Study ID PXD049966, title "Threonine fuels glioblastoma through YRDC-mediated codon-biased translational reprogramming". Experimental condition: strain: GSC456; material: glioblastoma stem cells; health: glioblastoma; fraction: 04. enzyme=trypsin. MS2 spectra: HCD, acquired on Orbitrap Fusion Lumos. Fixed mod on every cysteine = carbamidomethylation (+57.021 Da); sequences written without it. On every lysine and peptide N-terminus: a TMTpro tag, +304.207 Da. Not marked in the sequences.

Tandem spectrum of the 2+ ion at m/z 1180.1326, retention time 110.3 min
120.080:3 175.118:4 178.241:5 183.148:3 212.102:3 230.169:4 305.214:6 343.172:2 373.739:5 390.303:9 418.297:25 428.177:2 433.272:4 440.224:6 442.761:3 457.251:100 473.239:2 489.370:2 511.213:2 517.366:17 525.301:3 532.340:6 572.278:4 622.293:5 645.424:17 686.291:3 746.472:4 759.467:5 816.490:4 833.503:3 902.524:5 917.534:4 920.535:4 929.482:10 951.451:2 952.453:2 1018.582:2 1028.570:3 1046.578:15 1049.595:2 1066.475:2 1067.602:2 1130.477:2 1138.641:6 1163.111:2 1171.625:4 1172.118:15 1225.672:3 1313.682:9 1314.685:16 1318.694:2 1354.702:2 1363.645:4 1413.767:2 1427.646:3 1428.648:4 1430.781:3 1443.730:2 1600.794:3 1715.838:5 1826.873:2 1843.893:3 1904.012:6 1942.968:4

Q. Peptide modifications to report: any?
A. No.

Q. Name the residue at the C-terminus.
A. Arginine (R)

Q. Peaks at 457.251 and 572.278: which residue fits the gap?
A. The two peaks differ by 115.027; this matches aspartate (D), residue mass 115.027.

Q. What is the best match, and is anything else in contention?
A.
#1 LVQNGTEPSSLPFLDPNAR | 99%

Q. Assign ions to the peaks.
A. 120.080 [imm F] | 175.118 [y1] | 212.102 [internal PN] | 305.214 [intact tag] | 343.172 [y3-NH3] | 390.303 [a1] | 418.297 [b1] | 440.224 [y4-NH3] | 457.251 [y4] | 473.239 [internal PFLD] | 489.370 [a2] | 517.366 [b2] | 572.278 [y5] | 645.424 [b3] | 759.467 [b4] | 816.490 [b5] | 917.534 [b6] | 929.482 [y8] | 1018.582 [a7] | 1028.570 [b7-H2O] | 1046.578 [b7] | 1171.625 [precursor-NH3(2+)] | 1313.682 [y12] | 1430.781 [b11] | 1600.794 [y15]

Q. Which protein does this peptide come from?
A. Multifunctional protein CAD (CAD, P27708), residues 138 to 156.

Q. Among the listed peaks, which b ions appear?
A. b1, b2, b3, b4, b5, b6, b7 and b11.